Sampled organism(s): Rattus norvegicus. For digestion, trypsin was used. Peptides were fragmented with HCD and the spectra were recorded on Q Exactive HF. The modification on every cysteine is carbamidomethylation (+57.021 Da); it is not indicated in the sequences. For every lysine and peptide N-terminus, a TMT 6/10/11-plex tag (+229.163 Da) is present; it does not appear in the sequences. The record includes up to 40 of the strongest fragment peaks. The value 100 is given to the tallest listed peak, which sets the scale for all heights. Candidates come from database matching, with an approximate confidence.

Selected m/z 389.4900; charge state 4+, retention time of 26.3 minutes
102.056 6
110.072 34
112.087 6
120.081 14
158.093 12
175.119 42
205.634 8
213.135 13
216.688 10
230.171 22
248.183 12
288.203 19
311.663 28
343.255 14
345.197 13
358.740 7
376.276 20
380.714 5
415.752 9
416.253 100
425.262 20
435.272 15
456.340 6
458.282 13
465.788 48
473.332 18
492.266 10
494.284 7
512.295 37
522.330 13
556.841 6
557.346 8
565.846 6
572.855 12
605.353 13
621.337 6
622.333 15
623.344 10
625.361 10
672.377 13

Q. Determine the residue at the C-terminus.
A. R (arginine).

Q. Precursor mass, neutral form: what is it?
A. By the relation M = (m/z − 1.00728) × 4, M is 1553.931 Da.

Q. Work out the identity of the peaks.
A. 102.056 immonium E; 110.072 immonium H; 112.087 immonium R-NH3; 158.093 y_1-NH3; 175.119 y_1; 213.135 y_3^2+; 230.171 intact tag; 288.203 y_2; 358.740 b_2^2+; 416.253 b_3^2+; 425.262 y_3; 465.788 b_4^2+; 494.284 y_4-H2O; 512.295 y_4; 522.330 b_5^2+; 556.841 b_6-H2O^2+; 565.846 b_6^2+

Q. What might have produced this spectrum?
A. EKDVLSHLR
Assignment confidence: 0.99
Other possibilities: n/a

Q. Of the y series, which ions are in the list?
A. y1, y2, y3 and y4.

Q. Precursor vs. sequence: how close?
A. The m/z calculates to 389.4897, so the error is +0.9 ppm.